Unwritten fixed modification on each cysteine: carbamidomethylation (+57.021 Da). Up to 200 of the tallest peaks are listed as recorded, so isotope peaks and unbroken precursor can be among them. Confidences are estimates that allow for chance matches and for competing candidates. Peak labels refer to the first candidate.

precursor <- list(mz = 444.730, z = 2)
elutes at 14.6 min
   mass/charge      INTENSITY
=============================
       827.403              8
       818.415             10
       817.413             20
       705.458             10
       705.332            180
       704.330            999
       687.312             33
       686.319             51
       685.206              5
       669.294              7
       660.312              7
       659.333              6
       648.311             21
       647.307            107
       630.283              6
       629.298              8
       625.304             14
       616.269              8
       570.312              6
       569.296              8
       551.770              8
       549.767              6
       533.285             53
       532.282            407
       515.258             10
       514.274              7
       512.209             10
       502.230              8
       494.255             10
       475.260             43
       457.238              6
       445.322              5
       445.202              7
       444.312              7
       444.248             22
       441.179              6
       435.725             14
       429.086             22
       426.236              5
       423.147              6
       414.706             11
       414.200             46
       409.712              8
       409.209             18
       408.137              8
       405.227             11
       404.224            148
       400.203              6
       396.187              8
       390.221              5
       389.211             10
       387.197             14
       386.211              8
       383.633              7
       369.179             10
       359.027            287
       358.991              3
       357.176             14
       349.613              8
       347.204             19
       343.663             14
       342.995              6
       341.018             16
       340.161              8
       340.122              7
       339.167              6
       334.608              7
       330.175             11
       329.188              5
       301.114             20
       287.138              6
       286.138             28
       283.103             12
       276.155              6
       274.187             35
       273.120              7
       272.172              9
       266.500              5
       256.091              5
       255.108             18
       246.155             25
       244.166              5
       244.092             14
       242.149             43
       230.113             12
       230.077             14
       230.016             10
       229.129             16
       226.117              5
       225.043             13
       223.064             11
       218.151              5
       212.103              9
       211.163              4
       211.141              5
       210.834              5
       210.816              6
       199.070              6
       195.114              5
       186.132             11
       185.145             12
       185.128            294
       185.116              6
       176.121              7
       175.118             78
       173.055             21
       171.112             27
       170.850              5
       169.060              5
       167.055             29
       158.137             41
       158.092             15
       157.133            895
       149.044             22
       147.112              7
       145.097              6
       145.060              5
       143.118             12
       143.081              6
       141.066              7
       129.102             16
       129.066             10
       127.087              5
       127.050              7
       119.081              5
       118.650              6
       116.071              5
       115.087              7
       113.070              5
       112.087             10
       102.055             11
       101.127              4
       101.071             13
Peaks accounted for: 175.118 y1, 246.155 y2, 347.204 y3, 404.224 y4, 475.260 y5, 532.282 y6, 647.307 y7, 704.330 y8, 817.413 y9, 409.209 y9^2+, 185.128 b2, 242.149 b3, 357.176 b4, 414.200 b5, 158.092 y1-NH3, 229.129 y2-NH3, 329.188 y3-H2O, 330.175 y3-NH3, 386.211 y4-H2O, 387.197 y4-NH3, 514.274 y6-H2O, 515.258 y6-NH3, 629.298 y7-H2O, 630.283 y7-NH3, 686.319 y8-H2O, 343.663 y8-H2O^2+, 400.203 y9-H2O^2+, 339.167 b4-H2O, 396.187 b5-H2O, 157.133 a2, 435.725 prec-H2O^2+, 101.071 int(GA-CO), 129.066 int(GA), 143.118 int(LG-CO), 145.060 int(GD-CO), 171.112 int(LG), 173.055 int(GD), 212.103 int(AGT-H2O), 230.077 int(GDG), 230.113 int(AGT), 244.092 int(DGA), 286.138 int(LGD), 301.114 int(GDGA), 112.087 imm(R-NH3), 158.137 a2 isotope, 176.121 y1 isotope, 186.132 b2 isotope, 287.138 int(LGD) isotope, 405.227 y4 isotope, 409.712 y9^2+ isotope, 533.285 y6 isotope, 648.311 y7 isotope, 705.332 y8 isotope, 818.415 y9 isotope
Sequence: ALGDGAGTAR
Probability: 99%
Other candidates: none close
Modifications: none | Calculated mass: 887.4461 Da | Explained intensity: 80% | Neutral mass: 887.445 Da | Stretches of unproven order: none

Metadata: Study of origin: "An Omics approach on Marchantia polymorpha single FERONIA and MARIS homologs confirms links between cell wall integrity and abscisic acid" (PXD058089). Organism of origin: Marchantia polymorpha. Recorded for this sample: run type: fraction series; material: thallus with rhizoids; pooled conditions: Tak-1, Tak-2, Mpfer-1, Mpmri-1; extract: strong cation exchange fractionation; fraction: SCX fraction 5. The digestion used trypsin. Acquisition: HCD on Q Exactive Plus.